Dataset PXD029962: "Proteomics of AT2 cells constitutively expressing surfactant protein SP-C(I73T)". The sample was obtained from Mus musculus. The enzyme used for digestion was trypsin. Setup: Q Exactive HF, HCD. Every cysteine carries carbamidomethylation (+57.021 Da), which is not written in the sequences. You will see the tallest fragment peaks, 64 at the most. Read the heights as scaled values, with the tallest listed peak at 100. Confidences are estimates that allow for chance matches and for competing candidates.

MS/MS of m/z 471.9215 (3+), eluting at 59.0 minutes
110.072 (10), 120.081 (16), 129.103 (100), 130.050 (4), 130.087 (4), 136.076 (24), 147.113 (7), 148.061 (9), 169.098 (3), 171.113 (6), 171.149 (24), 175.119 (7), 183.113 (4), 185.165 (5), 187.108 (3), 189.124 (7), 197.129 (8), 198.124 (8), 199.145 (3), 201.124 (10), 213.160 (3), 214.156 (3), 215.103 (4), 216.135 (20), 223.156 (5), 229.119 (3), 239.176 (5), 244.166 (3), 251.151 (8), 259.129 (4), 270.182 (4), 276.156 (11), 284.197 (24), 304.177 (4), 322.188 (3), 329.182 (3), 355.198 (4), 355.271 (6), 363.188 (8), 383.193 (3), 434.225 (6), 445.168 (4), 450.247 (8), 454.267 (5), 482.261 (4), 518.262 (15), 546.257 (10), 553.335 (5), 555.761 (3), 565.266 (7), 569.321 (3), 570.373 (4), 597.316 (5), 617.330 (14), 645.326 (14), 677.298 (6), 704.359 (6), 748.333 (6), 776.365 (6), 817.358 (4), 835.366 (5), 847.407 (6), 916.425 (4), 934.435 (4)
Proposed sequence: HLAQFISDQNIK
Reliability: high, 99%
Alternative assignments: n/a
Formula: C63H100N18O19 | Calculated monoisotopic mass: 1412.7412 Da | Matched intensity: 36% | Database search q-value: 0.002 | Protein match: 6-phosphofructo-2-kinase/fructose-2,6-bisphosphatase 4 (Pfkfb4, Q6DTY7) | Residues: 284-295 | Taxon: Mus musculus | Precursor neutral mass: 1412.743 Da | Residues whose order the peaks leave open: H1-L2, D8-I11
Assignments: y1 = 147.113, y5 = 617.330, y6 = 704.359, b2 = 251.151, b3 = 322.188, b4 = 450.247, b5 = 597.316, y1-H2O = 129.103, y1-NH3 = 130.087, b3-H2O = 304.177, a2 = 223.156, a5 = 569.321, Imm-H = 110.072, Imm-F = 120.081